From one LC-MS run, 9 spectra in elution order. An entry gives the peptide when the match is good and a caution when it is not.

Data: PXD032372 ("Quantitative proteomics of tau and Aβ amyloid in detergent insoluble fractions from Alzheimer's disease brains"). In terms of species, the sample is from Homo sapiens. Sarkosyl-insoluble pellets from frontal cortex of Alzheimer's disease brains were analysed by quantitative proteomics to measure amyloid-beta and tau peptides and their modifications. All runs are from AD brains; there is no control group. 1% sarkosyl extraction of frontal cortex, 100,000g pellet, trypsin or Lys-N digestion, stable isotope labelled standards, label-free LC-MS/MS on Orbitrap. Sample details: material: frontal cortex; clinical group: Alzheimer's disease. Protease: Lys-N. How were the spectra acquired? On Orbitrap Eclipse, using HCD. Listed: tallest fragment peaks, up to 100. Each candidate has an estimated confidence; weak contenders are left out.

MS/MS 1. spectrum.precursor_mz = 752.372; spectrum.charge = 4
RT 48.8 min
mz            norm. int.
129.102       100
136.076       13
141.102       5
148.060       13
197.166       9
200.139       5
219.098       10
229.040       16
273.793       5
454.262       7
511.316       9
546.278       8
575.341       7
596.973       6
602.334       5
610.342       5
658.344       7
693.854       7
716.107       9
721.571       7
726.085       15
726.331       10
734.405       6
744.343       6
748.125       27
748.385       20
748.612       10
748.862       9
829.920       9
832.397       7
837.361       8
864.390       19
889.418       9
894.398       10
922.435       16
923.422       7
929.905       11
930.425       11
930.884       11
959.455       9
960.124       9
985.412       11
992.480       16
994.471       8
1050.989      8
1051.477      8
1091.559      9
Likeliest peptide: KLTGIKHELQAN[Deamidated]C[Carbamidomethyl]YEEVKDRC[Carbamidomethyl]TLAE - tentative, 60%
Observed mass: 3005.459 Da
Peak assignments:
- imm Y, 136.076
- y1, 148.060
- y2, 219.098
- y9++, 546.278
- precursor-NH3++++, 748.125
- y7, 864.390
- y14++, 894.398
- y23+++, 922.435
- y15++, 929.905
- y24+++, 960.124
- y16-NH3++, 985.412
- y8, 992.480
- y9, 1091.559

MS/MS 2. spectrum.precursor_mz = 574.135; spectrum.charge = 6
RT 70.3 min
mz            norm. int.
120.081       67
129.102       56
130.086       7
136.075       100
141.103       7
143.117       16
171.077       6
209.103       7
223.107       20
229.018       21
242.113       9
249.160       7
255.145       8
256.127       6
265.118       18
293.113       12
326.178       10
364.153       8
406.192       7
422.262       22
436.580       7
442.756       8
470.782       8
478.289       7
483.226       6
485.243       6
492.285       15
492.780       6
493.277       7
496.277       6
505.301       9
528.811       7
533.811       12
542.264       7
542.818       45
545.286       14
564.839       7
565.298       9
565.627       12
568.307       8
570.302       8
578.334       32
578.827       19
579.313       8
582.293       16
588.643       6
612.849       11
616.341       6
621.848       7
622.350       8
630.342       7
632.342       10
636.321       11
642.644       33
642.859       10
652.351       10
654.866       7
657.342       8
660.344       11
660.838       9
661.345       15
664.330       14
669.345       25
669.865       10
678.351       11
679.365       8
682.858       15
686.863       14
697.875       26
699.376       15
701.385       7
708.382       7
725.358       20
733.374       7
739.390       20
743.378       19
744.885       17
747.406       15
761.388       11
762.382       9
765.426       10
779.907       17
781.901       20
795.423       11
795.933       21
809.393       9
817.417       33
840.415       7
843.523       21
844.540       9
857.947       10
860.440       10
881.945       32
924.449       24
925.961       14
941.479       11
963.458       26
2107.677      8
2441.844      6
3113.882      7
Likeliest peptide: KGLFRAAVPSGASTGIYEALELRDGDKQ[Deamidated]RYLG - fair, 80%
Observed mass: 3438.766 Da
Peak assignments:
- imm F, 120.081
- imm Y, 136.075
- b3-H2O++, 141.103
- internal-PSG, 242.113
- b8++, 422.262
- b9++, 470.782
- b10-H2O++, 505.301
- b11-H2O++, 533.811
- b11++, 542.818
- b12++, 578.334
- y15+++, 588.643
- b13-H2O++, 612.849
- b13++, 621.848
- b13++ iso1, 622.350
- y11-H2O++, 652.351
- y11++, 661.345
- y19+++, 733.374
- y20+++, 762.382
- y6, 765.426
- b8, 843.523

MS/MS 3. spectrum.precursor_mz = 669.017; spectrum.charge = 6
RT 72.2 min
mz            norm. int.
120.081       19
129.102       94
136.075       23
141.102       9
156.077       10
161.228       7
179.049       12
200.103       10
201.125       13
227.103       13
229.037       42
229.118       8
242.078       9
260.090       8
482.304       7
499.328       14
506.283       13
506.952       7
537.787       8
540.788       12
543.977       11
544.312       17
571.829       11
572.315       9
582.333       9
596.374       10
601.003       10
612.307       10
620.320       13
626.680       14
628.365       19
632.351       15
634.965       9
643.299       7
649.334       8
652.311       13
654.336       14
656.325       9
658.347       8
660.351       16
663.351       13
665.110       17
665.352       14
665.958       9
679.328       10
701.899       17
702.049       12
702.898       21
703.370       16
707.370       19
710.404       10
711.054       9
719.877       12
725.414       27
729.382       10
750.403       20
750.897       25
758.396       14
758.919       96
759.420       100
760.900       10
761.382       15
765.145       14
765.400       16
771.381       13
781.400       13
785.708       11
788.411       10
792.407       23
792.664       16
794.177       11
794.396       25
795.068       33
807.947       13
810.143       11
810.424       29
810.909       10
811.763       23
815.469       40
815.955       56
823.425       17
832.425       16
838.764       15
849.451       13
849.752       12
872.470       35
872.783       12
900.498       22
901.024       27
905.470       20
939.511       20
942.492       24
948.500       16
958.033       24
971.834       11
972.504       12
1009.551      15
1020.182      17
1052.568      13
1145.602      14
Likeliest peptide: KKIEPELDGSAQVTSHDASTN[Deamidated]GLINFIKQQREARVQ - tentative, 50% / KKIEPELDGSAQVTSHDASTNGLIN[Deamidated]FIKQQREARVQ - speculative, 25% / KKIEPELDGSAQ[Deamidated]VTSHDASTNGLINFIKQQREARVQ - speculative, 5%
Too few site-determining ions to place the modification firmly.
Source protein: Glucose-6-phosphate isomerase (GPI, P06744)
Observed mass: 4008.058 Da
Peak assignments for the first candidate:
- imm F, 120.081
- b2++, 129.102
- y2-NH3, 229.118
- b4-NH3, 482.304
- b4, 499.328
- y12+++, 506.283
- b10-NH3++, 540.788
- y13+++, 543.977
- y13+++ iso1, 544.312
- y9++, 571.829
- b5, 596.374
- y10++, 628.365
- y11++, 701.899
- b6, 725.414
- y12-NH3++, 750.403
- y12++, 758.919
- y12++ iso1, 759.420
- b15++, 792.407
- y13++, 815.469
- y15++, 900.498
- y16++, 958.033

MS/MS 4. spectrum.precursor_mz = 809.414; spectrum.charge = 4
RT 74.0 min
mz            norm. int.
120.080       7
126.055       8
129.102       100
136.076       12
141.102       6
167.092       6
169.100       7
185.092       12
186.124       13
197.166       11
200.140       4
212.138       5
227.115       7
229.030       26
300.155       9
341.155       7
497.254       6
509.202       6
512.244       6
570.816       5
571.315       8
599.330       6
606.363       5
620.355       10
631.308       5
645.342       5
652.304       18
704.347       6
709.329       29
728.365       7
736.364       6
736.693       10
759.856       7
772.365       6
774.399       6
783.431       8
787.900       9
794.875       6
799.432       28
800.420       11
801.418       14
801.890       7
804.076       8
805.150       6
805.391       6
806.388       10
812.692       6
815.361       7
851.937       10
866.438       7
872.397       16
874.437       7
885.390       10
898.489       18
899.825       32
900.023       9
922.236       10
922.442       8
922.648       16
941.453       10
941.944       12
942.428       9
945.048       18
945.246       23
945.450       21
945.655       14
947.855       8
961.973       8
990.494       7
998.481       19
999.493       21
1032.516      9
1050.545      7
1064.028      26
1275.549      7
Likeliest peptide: KLGVTANDVKNVIIWGNHSSTQYPD[Carbamidomethyl]VNHA - speculative, 30%
Observed mass: 3233.627 Da
Peak assignments:
- imm Y, 136.076
- b3-H2O++, 141.102
- y2, 227.115
- y3, 341.155
- b11++, 570.816
- b11++ iso1, 571.315
- b12++, 620.355
- y6, 709.329
- b8, 799.432
- precursor-NH3++++, 805.150
- y7, 872.397
- y15++, 885.390
- b9, 898.489
- y16++, 941.944
- y17++, 998.481
- y11, 1275.549

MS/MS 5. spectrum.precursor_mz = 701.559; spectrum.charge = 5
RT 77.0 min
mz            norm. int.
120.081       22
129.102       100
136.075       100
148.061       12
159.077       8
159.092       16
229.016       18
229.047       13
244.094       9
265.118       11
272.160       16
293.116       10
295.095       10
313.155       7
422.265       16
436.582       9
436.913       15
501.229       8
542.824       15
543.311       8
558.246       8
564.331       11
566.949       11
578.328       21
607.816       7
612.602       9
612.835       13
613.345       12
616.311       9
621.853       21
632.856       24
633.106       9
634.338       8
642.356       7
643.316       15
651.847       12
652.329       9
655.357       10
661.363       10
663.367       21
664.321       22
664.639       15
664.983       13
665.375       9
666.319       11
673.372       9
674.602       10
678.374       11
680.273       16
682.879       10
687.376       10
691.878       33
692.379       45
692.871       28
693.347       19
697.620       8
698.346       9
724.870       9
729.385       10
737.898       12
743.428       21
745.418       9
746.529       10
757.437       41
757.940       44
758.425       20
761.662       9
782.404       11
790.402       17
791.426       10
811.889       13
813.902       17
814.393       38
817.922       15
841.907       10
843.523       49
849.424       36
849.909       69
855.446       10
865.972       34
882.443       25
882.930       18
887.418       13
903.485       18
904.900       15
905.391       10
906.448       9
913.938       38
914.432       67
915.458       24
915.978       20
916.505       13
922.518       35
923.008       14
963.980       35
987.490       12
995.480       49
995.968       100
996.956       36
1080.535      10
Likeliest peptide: KGLFRAAVPSGASTGIYEALELRDNDKTRYM[Oxidation]G via the M+1 peak - tentative, 45% / KGLFRAAVPSGASTGIYEALELRDN[Deamidated]DKTRYM[Oxidation]G - speculative, 30%
A deamidated peptide is hard to tell from a heavier isotope of the unmodified one.
Observed mass: 3502.759 Da (M+1 peak)
Peak assignments for the first candidate:
- imm F, 120.081
- imm Y, 136.075
- y2-CH4SO, 159.077
- internal-TGI, 272.160
- internal-PSGA, 313.155
- b8++, 422.265
- internal-PSGAST, 501.229
- b11++, 542.824
- y9++, 558.246
- b12++, 578.328
- b13-H2O++, 612.835
- b13-NH3++, 613.345
- b13++, 621.853
- b14-H2O++, 663.367
- b15-H2O++, 691.878
- b15-NH3++, 692.379
- b16++, 757.437
- b16++ iso1, 757.940
- y13++, 813.902
- b8, 843.523
- y14++, 849.424
- y24+++, 887.418
- b18++, 903.485
- y15++, 913.938
- y15++ iso1, 914.432
- y16++, 995.480
- y18++, 1080.535

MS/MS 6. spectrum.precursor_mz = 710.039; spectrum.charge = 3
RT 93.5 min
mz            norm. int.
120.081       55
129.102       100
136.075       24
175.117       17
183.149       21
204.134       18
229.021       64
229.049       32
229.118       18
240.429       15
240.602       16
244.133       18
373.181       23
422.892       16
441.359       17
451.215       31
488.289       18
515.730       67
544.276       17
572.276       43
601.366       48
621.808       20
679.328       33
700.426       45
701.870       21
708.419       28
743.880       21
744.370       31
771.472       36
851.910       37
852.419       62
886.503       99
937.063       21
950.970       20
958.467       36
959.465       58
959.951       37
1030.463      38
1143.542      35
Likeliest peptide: KGH[Carbamidomethyl]YTEGAELVDAVLDVVR - tentative, 45% / KGHYTE[Carbamidomethyl]GAELVDAVLDVVR - speculative, 15%
Too few site-determining ions to place the modification firmly.
Observed mass: 2127.095 Da
Peak assignments for the first candidate:
- imm Y, 136.075
- y1, 175.117
- internal-LD, 229.118
- b8++, 451.215
- y4, 488.289
- b9++, 515.730
- b10++, 572.276
- y5, 601.366
- b11++, 621.808
- b12++, 679.328
- y6, 700.426
- y7, 771.472
- y8, 886.503
- b9, 1030.463
- b10, 1143.542

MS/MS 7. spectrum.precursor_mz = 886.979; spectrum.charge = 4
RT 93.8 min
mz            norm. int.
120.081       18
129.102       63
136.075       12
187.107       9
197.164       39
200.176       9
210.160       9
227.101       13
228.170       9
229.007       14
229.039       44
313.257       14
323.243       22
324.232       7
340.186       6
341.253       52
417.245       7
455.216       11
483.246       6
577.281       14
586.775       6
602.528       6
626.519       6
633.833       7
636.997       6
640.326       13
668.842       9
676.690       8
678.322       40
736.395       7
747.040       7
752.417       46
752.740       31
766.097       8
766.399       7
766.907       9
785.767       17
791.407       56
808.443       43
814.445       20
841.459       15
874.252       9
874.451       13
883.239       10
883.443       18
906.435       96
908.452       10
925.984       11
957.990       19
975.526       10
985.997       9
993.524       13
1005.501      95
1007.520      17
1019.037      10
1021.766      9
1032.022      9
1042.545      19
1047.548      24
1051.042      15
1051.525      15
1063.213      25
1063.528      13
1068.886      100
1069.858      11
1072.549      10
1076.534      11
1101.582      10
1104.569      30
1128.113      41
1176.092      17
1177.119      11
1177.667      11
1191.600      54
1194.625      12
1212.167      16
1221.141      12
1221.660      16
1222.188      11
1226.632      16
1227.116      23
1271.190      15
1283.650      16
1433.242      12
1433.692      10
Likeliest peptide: KVIPELN[Deamidated]GKLTGM[Oxidation]AFRVPTANVSVVDLTC[Carbamidomethyl]RLE - tentative, 50% / KVIPELNGKLTGM[Oxidation]AFRVPTAN[Deamidated]VSVVDLTC[Carbamidomethyl]RLE - speculative, 30%
Too few site-determining ions to place the modification firmly.
Observed mass: 3543.887 Da
Peak assignments for the first candidate:
- imm F, 120.081
- internal-VS, 187.107
- a2, 200.176
- b2-H2O, 210.160
- internal-PE, 227.101
- b2, 228.170
- a3, 313.257
- b3-H2O, 323.243
- b3-NH3, 324.232
- internal-IPE, 340.186
- b3, 341.253
- y3, 417.245
- internal-PELN[Deamidated], 455.216
- y4, 577.281
- internal-PELN[Deamidated]GK, 640.326
- y5, 678.322
- b21+++, 752.417
- y6, 791.407
- b23+++, 814.445
- y7, 906.435
- y27+++, 993.524
- y8, 1005.501
- y29+++, 1068.886
- y9, 1104.569
- b21++, 1128.113
- y21++, 1176.092
- y10, 1191.600
- y22-CH4SO++, 1194.625
- b23-H2O++, 1212.167
- y22++, 1226.632
- y26++, 1433.242

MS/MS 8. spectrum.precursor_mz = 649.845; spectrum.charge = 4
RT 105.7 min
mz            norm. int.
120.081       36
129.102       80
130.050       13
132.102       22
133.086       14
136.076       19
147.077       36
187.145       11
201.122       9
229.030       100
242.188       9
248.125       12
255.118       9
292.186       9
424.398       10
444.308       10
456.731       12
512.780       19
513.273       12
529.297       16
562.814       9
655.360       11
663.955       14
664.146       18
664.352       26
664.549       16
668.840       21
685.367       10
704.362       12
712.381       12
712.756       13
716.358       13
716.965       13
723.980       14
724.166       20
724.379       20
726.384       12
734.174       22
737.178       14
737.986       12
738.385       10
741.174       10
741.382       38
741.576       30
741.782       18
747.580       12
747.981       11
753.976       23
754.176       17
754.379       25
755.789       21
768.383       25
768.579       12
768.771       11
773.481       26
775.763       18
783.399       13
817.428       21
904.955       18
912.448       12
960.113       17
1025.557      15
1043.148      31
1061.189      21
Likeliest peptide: KVIHDN[Deamidated]FGIVEGLMTTVHAITATQ - fair, 80%
Observed mass: 2595.351 Da
Peak assignments:
- imm F, 120.081
- y1-NH3, 130.050
- y1, 147.077
- y2, 248.125
- b8++, 456.731
- y10-H2O++, 512.780
- b9++, 513.273
- b10++, 562.814
- b13++, 712.381
- b20+++, 726.384
- y7, 741.382
- b23+++, 817.428
- b8, 912.448
- b9, 1025.557

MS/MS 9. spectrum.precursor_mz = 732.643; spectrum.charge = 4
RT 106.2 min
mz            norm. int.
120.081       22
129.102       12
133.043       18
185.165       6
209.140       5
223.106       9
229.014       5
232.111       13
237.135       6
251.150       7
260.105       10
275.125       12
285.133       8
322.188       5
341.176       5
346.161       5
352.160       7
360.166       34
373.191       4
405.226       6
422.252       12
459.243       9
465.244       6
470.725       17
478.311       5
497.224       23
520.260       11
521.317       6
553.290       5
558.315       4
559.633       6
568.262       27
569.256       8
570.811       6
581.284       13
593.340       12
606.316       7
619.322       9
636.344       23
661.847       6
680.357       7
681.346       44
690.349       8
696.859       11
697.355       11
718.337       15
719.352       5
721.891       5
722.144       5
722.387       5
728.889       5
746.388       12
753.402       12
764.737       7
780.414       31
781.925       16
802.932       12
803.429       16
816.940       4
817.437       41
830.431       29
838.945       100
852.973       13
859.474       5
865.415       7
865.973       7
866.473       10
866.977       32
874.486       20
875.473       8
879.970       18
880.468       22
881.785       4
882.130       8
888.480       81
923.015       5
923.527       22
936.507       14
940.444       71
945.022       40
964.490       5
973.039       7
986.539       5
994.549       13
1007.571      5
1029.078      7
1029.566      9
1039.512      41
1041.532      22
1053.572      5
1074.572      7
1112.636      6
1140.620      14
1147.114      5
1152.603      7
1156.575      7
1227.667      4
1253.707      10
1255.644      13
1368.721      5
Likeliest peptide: unknown
Observed mass: 2926.543 Da